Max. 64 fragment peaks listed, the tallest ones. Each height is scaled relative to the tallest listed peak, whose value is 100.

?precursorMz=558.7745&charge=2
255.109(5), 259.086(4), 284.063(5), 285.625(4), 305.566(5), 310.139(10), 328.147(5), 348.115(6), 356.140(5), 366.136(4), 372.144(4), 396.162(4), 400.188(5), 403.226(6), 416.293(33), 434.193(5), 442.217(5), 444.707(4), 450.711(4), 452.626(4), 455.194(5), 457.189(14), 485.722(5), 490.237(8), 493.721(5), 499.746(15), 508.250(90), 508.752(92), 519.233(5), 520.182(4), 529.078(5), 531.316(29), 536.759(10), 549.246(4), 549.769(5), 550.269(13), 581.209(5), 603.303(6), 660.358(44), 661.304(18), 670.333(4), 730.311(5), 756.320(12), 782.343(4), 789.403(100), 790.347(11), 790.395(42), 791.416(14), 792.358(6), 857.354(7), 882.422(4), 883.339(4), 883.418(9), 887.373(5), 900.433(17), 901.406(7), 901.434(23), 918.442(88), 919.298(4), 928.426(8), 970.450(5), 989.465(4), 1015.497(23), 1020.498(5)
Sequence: TPEEEDRLK (prob. 0.99)
Modified residues: none
Chemical formula: C46H77N13O19
Bonds covered: 8 of 8
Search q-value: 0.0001
Neutral mass: 1115.534 Da
Order taken from the database: none
Matched peaks: b3-H2O at 310.139, b3 at 328.147, internal PEE at 356.140, y3 at 416.293, b4 at 457.189, b8++ at 485.722, y8++ at 508.250, y8++ isotope at 508.752, y4 at 531.316, precursor-H2O++ at 549.769, y5 at 660.358, y6 at 789.403, b7 at 857.354, y7-H2O at 900.433, y7-NH3 at 901.406, y7 at 918.442, y8 at 1015.497

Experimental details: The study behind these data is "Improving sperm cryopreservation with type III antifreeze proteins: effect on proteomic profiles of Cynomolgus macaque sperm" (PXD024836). Sample details: organism: Macaca fascicularis; material: sperm. Proteins were digested with trypsin. Acquisition instrument: timsTOF Pro.